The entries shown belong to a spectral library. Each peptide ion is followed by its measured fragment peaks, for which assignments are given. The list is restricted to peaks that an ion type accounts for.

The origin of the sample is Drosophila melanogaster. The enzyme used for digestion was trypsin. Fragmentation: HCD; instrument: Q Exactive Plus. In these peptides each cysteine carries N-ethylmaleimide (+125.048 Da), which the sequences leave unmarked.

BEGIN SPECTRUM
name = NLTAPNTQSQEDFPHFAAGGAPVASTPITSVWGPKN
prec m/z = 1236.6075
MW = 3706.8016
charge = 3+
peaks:
#1 268.165/0.08 internal APV
#2 283.176/0.05 internal GPK
#3 301.186/0.05 a3
#4 311.171/0.80 b3-18
#5 313.151/0.10 internal PNT
#6 329.182/0.25 b3
#7 358.208/0.10 y3
#8 382.209/0.73 b4-18
#9 400.220/0.14 b4
#10 415.230/0.24 y4
#11 441.210/0.10 internal PNTQ
#12 549.802/0.05 y10^2
#13 601.310/0.22 y5
#14 700.377/0.07 y6
#15 777.418/0.27 y15^2
#16 787.410/0.07 y7
#17 888.456/0.10 y8
#18 976.450/0.08 b18-18^2
#19 1068.993/0.05 b21-18^2
#20 1077.996/0.10 b21^2
#21 1098.598/0.72 y10
#22 1127.220/0.05 y33^3
#23 1127.555/0.12 y33^3 13C
#24 1131.594/0.23 y23^2
#25 1160.893/0.04 y34^3
#26 1199.645/0.14 y11
#27 1205.121/0.11 y24^2
#28 1262.634/0.07 y25^2
#29 1282.549/0.05 b12-17
#30 1286.674/0.26 y12
#31 1357.718/0.22 y13
#32 1391.186/0.07 y27^2
#33 1428.624/0.09 b13-18
#34 1434.699/0.22 y28^2
#35 1490.224/0.06 y29-17^2
#36 1536.815/0.05 y15-17
#37 1549.252/0.05 y30^2
#38 1549.758/0.14 y30^2 13C
#39 1553.832/0.83 y15
#40 1606.275/0.09 y31^2
#41 1645.805/0.08 y32-18^2
#42 1646.296/0.33 y32-17^2
#43 1654.806/1.00 y32^2
#44 1690.320/0.28 y33^2
#45 1732.337/0.09 y34-17^2
#46 1738.925/0.18 y18
#47 1809.940/0.09 y19
#48 1880.986/0.09 y20
#49 2028.073/0.05 y21
#50 2154.976/0.10 b21
#51 2262.172/0.06 y23
#52 2409.219/0.06 y24
END SPECTRUM
Estimated confidence: near certain

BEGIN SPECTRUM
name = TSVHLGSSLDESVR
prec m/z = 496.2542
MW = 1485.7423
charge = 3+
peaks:
#1 110.072/0.39 immonium H
#2 143.118/0.04 internal LG-28
#3 158.093/0.07 y1-17
#4 161.092/0.08 a2
#5 171.113/0.03 internal LG
#6 173.129/0.09 internal SL-28
#7 175.119/0.28 y1
#8 189.087/0.07 b2
#9 201.124/0.08 internal SL
#10 217.082/0.08 internal ES
#11 223.155/0.03 internal HL-28
#12 229.118/0.04 internal LD
#13 237.135/0.04 internal VH
#14 245.077/0.07 internal DE
#15 251.150/0.13 internal HL
#16 257.161/0.03 y2-17
#17 274.187/0.08 y2
#18 324.166/0.05 internal SVH
#19 361.219/0.35 y3
#20 376.191/0.05 b8-18^2
#21 425.214/0.12 b4
#22 472.251/0.06 y4-18
#23 490.265/0.42 y4
#24 538.299/0.11 b5
#25 587.279/0.09 y5-18
#26 595.319/0.07 b6
#27 600.305/0.04 y11^2
#28 605.289/1.00 y5
#29 649.838/0.04 y12^2
#30 664.343/0.04 b7-18
#31 682.353/0.06 b7
#32 684.348/0.03 y13-18^2
#33 693.356/0.07 y13^2
#34 718.375/0.11 y6
#35 741.388/0.03 a8
#36 751.375/0.27 b8-18
#37 769.384/0.19 b8
#38 864.456/0.05 b9-18
#39 949.459/0.08 y9
#40 997.496/0.04 b10
#41 1062.539/0.06 y10
END SPECTRUM
Estimated confidence: near certain

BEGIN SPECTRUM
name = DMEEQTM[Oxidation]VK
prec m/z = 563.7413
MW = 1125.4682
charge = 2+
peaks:
#1 84.045/0.23 immonium E-18
#2 84.081/0.45 immonium K-17
#3 88.040/0.14 a1
#4 101.071/0.26 immonium Q
#5 102.055/0.10 immonium E
#6 104.053/0.16 immonium M
#7 129.102/0.72 y1-18
#8 130.087/0.16 y1-17
#9 147.113/0.37 y1
#10 219.080/1.00 a2
#11 246.181/0.12 y2
#12 247.075/0.44 b2
#13 376.117/0.16 b3
#14 494.264/0.21 y4
#15 531.740/0.10 parent-64^2
#16 622.321/0.12 y5
#17 687.366/0.10 y6-64
#18 751.367/0.21 y6
#19 880.411/0.46 y7
END SPECTRUM
Estimated confidence: near certain